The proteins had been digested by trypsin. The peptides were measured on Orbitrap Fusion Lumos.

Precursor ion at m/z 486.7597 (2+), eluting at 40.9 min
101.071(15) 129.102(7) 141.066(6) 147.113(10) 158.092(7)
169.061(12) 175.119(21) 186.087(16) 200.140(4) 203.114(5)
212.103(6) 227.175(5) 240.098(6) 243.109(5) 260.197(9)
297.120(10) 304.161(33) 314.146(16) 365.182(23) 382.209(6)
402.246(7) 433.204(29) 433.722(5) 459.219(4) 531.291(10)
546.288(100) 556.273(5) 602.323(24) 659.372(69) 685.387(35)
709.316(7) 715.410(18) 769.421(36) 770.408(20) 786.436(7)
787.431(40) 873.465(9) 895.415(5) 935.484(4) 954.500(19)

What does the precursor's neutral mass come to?
Neutral mass = 2 × (m/z − 1.00728) = 971.505 Da.

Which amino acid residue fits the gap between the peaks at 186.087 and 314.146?
The gap is 128.059, which matches glutamine (Q), residue mass 128.059.

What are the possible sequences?
1. ANQILEER [99%]

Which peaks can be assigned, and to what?
175.119 (y(1)), 304.161 (y(2)), 433.204 (y(3)), 546.288 (y(4)), 659.372 (y(5)), 787.431 (y(6)), 186.087 (b(2)), 314.146 (b(3)), 769.421 (y(6)-H2O), 770.408 (y(6)-NH3), 169.061 (b(2)-NH3), 297.120 (b(3)-NH3), 158.092 (a(2)), 227.175 (int. IL), 243.109 (int. NQ), 101.071 (Imm-Q)